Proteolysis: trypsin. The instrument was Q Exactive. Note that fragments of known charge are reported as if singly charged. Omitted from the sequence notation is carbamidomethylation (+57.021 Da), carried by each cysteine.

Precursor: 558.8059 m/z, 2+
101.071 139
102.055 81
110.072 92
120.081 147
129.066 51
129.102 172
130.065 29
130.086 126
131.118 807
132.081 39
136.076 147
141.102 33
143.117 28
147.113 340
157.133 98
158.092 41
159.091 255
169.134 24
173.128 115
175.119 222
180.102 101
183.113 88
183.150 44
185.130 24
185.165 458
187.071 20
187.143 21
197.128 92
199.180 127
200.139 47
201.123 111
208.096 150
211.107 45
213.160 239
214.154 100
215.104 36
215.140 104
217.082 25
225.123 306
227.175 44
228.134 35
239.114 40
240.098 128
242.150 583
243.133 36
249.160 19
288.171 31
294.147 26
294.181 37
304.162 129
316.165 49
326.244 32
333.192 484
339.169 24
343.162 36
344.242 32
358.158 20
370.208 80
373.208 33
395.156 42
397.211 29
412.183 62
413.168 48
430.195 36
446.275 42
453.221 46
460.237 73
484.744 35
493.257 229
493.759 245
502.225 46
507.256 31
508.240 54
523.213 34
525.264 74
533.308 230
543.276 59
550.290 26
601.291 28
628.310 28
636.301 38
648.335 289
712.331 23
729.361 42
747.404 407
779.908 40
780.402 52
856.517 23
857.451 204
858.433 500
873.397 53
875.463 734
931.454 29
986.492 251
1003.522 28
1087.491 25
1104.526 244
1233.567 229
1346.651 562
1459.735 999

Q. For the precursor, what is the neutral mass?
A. Mass (neutral) 1115.597 Da, computed as (m/z − 1.00728) × 2.

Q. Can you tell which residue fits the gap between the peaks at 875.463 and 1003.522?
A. Delta = 128.059; match: glutamine (Q) (residue mass 128.059).

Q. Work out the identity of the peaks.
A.
147.113  y1+
333.192  y2+
446.275  y3+
533.308  y4+
648.335  y5+
747.404  y6+
875.463  y7+
1003.522  y8+
242.150  b2+
370.208  b3+
129.102  y1-H2O+
130.086  y1-NH3+
316.165  y2-NH3+
857.451  y7-H2O+
858.433  y7-NH3+
986.492  y8-NH3+
493.257  y8-H2O++
225.123  b2-NH3+
214.154  a2+
550.290  precursor-NH3++
173.128  int(SL-CO)
183.113  int(SL-H2O)
200.139  int(QV-CO)
201.123  int(SL)
215.104  int(VD)
228.134  int(QV)
343.162  int(QVD)
430.195  int(QVDS)
101.071  imm. Q
159.091  imm. W
493.759  y8-H2O++ isotope

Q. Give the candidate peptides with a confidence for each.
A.
  LQQVDSLWK	99%

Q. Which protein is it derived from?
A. Nucleolar protein 58 (nop58, Q6P6X6), residues 22 to 30.

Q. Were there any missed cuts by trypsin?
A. Missed cleavages: none.

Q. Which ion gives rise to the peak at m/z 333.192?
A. The ion observed at m/z 333.192 is y2+. It represents the last 2 residues (WK), charge 1+.

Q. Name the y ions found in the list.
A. y1, y2, y3, y4, y5, y6, y7 and y8.